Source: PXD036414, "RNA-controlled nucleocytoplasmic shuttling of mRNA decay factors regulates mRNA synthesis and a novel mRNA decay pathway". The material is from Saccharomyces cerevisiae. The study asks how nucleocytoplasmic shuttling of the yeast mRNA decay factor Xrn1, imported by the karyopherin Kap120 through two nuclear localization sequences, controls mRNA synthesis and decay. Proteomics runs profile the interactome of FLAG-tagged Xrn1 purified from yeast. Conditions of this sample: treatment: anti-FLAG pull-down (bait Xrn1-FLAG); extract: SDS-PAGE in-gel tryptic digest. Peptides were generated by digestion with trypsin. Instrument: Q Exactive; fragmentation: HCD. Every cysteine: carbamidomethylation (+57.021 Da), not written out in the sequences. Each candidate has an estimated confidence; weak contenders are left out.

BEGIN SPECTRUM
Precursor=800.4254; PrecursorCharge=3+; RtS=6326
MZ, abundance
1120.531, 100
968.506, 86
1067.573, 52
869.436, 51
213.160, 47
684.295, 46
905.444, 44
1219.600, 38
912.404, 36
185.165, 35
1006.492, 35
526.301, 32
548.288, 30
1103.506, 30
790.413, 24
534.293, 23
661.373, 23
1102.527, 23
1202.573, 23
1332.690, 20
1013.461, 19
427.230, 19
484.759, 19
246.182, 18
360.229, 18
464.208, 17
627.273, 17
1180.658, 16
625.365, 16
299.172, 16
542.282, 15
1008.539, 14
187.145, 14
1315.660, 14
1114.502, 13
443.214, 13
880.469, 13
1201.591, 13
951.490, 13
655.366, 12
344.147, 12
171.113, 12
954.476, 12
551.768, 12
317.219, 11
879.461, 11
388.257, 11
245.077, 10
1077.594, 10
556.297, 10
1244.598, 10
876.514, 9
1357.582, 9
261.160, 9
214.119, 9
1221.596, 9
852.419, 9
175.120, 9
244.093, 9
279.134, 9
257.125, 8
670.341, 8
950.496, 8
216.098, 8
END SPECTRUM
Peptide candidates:
1. VAQQVVDEVVLVNTDEICAAVK (99%)
PTMs: only the fixed ones; Calculated mass: 2398.2414 Da; Precursor mass error: +5.4 ppm; Explained intensity: 62%; Backbone bonds with an ion: 18 of 21; Organism: Saccharomyces cerevisiae; Neutral mass: 2398.254 Da
Peak labels: 171.113 -> b2, 214.119 -> internal VN, 216.098 -> internal NT, 245.077 -> internal DE, 246.182 -> y2, 257.125 -> internal QQ, 299.172 -> b3, 317.219 -> y3, 344.147 -> internal VDE, 388.257 -> y4, 427.230 -> b4, 443.214 -> internal VVDE, 526.301 -> b5, 548.288 -> y5, 551.768 -> y10-H2O²⁺, 625.365 -> b6, 661.373 -> y6, 790.413 -> y7, 869.436 -> b8, 905.444 -> y8, 950.496 -> b9-H2O, 968.506 -> b9, 1006.492 -> y9, 1067.573 -> b10, 1102.527 -> y10-H2O, 1103.506 -> y10-NH3, 1120.531 -> y10, 1180.658 -> b11, 1201.591 -> y11-H2O, 1202.573 -> y11-NH3, 1219.600 -> y11, 1315.660 -> y12-NH3, 1332.690 -> y12
Probable co-eluting peptide: VIFLGDYAYGGETTIDGYSSDR (3+, m/z 800.37): 175.120 -> y1, 213.160 -> b2, 360.229 -> b3, 464.208 -> y4, 627.273 -> y5, 684.295 -> y6, 879.461 -> b8, 912.404 -> y8, 1013.461 -> y9, 1114.502 -> y10, 1357.582 -> y13